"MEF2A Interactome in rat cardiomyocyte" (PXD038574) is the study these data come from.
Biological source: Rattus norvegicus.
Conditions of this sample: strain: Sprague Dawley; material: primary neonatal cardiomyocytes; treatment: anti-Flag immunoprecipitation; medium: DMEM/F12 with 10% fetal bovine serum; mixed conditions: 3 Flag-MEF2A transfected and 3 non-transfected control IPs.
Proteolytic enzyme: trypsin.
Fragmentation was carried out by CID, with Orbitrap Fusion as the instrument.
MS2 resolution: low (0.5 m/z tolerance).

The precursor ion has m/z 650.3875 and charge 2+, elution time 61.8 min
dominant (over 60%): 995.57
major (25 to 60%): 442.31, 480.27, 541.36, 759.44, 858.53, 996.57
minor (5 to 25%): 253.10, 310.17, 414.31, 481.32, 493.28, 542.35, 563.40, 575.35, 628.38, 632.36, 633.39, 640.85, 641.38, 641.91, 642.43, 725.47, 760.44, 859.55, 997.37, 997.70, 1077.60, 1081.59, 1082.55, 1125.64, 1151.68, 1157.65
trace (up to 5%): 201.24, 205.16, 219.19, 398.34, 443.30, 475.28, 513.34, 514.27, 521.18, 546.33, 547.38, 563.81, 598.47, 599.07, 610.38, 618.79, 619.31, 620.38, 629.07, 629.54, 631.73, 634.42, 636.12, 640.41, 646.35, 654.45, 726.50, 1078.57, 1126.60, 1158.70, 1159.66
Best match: [+304.2054]-HVLATLGER (almost certain)
Formula: C50[13C]7H98N17[15N]O16
Mass error: -0.7 ppm
Matched intensity: 37%
Bonds covered: 5 of 8
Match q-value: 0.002
Protein's organism: Rattus norvegicus
Observed mass: 1298.760 Da
What each peak is:
y5 575.35
y6 646.35
y7 759.44
y8 858.53
b1 442.31
b2 541.36
b3 654.45
b4 725.47
b8 1125.64
y6-H2O 628.38
a1 414.31
a2 513.34
prec-H2O++ 641.38
b1 isotope 443.30
b2 isotope 542.35
b4 isotope 726.50
y7 isotope 760.44
y8 isotope 859.55
b8 isotope 1126.60